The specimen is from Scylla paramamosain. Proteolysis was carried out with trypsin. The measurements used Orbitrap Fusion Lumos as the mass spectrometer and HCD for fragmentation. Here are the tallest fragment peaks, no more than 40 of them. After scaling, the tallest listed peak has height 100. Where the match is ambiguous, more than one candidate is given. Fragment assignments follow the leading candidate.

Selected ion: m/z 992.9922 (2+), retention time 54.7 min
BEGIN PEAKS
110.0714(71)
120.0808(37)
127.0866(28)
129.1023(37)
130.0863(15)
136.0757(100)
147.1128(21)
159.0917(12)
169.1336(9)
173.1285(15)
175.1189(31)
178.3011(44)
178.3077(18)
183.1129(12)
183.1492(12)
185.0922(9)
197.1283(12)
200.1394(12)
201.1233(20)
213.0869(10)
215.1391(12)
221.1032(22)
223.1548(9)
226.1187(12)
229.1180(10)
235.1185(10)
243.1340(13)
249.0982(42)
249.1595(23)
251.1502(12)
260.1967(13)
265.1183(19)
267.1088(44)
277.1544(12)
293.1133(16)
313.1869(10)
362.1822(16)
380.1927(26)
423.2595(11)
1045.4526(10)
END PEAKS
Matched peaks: 110.0714 is immonium H, 129.1023 is y1-H2O, 130.0863 is y1-NH3, 136.0757 is immonium Y, 147.1128 is y1, 201.1233 is DL-CO internal, 215.1391 is LE-CO internal, 223.1548 is HL-CO internal, 229.1180 is DL internal, 243.1340 is LE internal, 249.0982 is b2-H2O, 249.1595 is YI-CO internal, 251.1502 is HL internal, 260.1967 is y2, 265.1183 is EY-CO internal, 267.1088 is b2, 277.1544 is YI internal, 293.1133 is EY internal, 362.1822 is b3-H2O, 380.1927 is b3, 423.2595 is y3
Leading candidate: EHLM(+15.99)M(+15.99)ALADLEYIYIK
Estimated confidence: 0.90
PTMs: oxidation on M4 and oxidation on M5 | Chemical formula: C90H141N19O27S2 | Error: +0.6 ppm | Backbone bonds with an ion: 5 of 15 | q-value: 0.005 | Protein: Basement membrane-specific heparan sulfate proteoglycan core protein (O3P69_003490, A0AAW0UMJ9) | Residues: 552-567 | Precursor neutral mass: 1983.970 Da